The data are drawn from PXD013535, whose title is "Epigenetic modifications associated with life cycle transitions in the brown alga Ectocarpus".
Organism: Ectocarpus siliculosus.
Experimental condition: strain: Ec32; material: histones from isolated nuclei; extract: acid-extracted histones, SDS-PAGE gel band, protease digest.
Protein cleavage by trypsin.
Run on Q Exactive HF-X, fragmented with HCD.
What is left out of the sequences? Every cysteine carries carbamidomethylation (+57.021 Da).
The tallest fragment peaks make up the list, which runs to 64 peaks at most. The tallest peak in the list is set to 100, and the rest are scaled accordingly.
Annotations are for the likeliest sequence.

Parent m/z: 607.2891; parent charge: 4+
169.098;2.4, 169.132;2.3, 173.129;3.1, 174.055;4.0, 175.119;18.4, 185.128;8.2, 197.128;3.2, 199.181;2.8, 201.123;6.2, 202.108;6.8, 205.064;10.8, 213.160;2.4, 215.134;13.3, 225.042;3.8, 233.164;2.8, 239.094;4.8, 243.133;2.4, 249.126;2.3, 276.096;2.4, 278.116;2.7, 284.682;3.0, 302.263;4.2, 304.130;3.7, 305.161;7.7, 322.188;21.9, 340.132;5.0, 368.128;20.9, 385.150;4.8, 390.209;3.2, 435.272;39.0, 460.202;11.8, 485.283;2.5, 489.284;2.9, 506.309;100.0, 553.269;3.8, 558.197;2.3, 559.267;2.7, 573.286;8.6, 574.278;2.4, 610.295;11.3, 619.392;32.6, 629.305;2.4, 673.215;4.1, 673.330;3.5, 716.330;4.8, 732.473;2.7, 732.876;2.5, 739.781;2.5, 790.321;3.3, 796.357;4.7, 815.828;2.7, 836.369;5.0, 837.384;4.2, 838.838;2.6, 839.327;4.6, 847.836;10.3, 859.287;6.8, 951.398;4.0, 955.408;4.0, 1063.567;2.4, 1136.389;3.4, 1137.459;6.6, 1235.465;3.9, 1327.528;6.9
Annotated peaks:
* 175.119 = y1
* 322.188 = y2
* 435.272 = y3
* 506.309 = y4
* 619.392 = y5
* 732.473 = y6
* 1063.567 = y9
* 205.064 = b2
* 368.128 = b3
* 558.197 = b4
* 859.287 = b7
* 1136.389 = b9
* 1235.465 = b10
* 790.321 = b13^2
* 847.836 = b14^2
* 305.161 = y2-NH3
* 489.284 = y4-NH3
* 304.130 = b3-CH4SO
* 838.838 = b14-H2O^2
* 839.327 = b14-NH3^2
* 340.132 = a3
* 185.128 = internal LA
* 278.116 = internal YN
* 460.202 = internal KDTD
Ranking:
1. M[Oxidation]GYW[Trp->Kynurenin]DADYNVKDTDILALFR, probability 90%
Elemental formula: C109H160N26O35S | Calculated mass: 2425.1260 Da | Mass error: +0.5 ppm | Explained intensity: 66% | Cleavages seen: 14 of 19 | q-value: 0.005 | Protein: Ribulose bisphosphate carboxylase large chain (rbcL, D1J7D6) | Neutral mass: 2425.127 Da | Order taken from the database: M1-G2, D5-D7, Y8-N9, D12-T13